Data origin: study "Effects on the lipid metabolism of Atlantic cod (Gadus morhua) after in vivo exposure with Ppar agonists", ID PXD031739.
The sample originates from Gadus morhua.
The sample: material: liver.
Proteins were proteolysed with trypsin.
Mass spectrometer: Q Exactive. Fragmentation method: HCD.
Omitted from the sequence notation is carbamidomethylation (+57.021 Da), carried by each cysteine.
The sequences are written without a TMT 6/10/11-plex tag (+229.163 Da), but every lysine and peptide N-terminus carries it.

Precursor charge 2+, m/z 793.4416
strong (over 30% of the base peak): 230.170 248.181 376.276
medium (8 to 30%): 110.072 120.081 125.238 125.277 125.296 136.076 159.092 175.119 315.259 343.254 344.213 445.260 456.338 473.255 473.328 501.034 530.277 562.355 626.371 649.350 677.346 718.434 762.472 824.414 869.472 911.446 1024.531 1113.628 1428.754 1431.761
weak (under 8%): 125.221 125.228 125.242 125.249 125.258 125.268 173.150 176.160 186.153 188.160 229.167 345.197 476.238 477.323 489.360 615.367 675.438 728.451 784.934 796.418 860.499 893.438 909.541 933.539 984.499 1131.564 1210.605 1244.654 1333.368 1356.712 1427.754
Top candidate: NEGFFSLWK (99%)
PTMs: only the fixed ones
Calculated mass: 1584.8706 Da
Mass error: -1.2 ppm
Matched intensity: 44%
Bonds covered: 8 of 8
Protein match: Solute carrier family 25 member 11 (slc25a11, A0A8C4ZPG8)
Species: Gadus morhua
Precursor neutral mass: 1584.869 Da
Order taken from the database: none
Assignments:
- tag ion, 230.17
- y1, 376.28
- Imm-F, 120.08
- y2, 562.36
- b6, 911.45
- b4, 677.35
- b1, 344.21
- b7, 1024.53
- Imm-W, 159.09
- a4, 649.35
- b5, 824.41
- b2, 473.26
- y4, 762.47
- y7, 1113.63
- a2, 445.26
- b3, 530.28
- y5, 909.54
- y3, 675.44
- b6-H2O, 893.44
- a5, 796.42
- precursor-NH3++, 784.93
- b8, 1210.61